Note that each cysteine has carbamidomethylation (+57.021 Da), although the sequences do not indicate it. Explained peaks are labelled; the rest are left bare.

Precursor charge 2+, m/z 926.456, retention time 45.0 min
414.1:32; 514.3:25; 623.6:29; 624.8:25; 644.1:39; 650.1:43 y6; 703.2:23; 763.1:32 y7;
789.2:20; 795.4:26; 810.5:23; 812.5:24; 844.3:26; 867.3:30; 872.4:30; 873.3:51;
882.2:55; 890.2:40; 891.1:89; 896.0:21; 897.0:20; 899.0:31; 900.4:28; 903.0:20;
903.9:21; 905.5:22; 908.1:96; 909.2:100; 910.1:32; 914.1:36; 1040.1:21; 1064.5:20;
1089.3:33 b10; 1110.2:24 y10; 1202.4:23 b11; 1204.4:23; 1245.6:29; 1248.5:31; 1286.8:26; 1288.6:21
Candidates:
  KEDVAQAALYLGSDESR (prob. 60%)
Observed mass: 1850.897 Da

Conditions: Digestion enzyme: trypsin. The experiment used CID for fragmentation. Expect fragment mass errors of up to 0.5 m/z.